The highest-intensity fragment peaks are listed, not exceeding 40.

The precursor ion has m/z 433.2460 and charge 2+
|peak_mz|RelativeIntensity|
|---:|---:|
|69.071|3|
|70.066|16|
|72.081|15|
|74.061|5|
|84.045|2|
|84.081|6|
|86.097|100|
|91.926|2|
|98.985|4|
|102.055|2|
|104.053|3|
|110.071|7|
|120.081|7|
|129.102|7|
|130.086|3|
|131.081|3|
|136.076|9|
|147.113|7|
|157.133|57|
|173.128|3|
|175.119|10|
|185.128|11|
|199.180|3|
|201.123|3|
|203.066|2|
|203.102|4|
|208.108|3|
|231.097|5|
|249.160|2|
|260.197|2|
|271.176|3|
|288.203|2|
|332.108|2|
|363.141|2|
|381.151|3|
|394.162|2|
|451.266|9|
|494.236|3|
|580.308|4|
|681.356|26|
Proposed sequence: IASAYNVK
Posterior probability: 0.50
Other candidates: n/a
Annotated peaks:
immonium V	72.081
immonium K-17	84.081
immonium L/I	86.097
y1-18	129.102
y1-17	130.086
immonium Y	136.076
y1	147.113
a2	157.133
b2	185.128
y6	681.356

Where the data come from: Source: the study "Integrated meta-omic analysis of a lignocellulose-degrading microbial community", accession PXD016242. Recorded for this sample: organism: SEM1b microbial consortium (Ruminiclostridium thermocellum, Coprothermobacter proteolyticus, Methanothermobacter thermautotrophicus and others); material: cells from culture; medium: spruce cellulose medium; time: 13 h. The peptides come from proteins digested with trypsin. Instrument used: Q Exactive. Fragmentation used: HCD.